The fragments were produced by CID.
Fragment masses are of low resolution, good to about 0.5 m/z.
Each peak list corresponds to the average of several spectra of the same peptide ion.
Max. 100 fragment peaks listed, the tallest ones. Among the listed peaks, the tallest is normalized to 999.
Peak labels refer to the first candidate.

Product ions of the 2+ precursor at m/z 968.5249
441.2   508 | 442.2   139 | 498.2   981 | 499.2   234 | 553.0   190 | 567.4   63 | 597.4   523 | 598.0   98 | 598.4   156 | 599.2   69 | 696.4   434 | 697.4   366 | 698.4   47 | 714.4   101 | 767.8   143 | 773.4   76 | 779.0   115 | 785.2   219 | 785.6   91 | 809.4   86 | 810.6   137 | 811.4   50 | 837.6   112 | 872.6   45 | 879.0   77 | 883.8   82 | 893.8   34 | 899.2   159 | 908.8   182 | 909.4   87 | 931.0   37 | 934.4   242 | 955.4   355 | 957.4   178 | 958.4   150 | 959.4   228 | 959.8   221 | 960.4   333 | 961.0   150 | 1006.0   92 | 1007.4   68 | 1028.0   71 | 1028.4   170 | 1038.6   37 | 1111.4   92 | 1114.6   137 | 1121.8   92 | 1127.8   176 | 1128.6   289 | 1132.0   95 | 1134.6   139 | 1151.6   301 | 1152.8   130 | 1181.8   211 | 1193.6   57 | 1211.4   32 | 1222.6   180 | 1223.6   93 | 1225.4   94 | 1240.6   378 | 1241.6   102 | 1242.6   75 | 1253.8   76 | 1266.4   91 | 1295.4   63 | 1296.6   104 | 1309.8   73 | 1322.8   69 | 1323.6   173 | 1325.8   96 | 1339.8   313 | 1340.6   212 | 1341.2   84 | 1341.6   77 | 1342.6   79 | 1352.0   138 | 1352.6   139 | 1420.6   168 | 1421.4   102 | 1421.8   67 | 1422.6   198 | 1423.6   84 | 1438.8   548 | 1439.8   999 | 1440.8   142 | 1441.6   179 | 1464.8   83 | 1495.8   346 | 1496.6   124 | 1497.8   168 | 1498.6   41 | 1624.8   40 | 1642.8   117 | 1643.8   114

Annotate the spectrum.
441.2 [y3], 442.2 [y3 isotope], 498.2 [y4], 499.2 [y4 isotope], 597.4 [y5], 696.4 [y6], 714.4 [b7], 809.4 [y7], 959.4 [prec-H2O 2+], 960.4 [prec-NH3 2+], 1028.4 [b10], 1134.6 [y10-NH3], 1151.6 [y10], 1222.6 [y11 or b12-H2O], 1240.6 [b12], 1241.6 [b12 isotope], 1322.8 [b13-NH3], 1339.8 [b13], 1438.8 [b14], 1464.8 [y13], 1495.8 [b15], 1624.8 [b16-H2O], 1642.8 [b16], 1643.8 [b16 isotope]

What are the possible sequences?
1) SAEALLEANEVLVVGFFK	near certain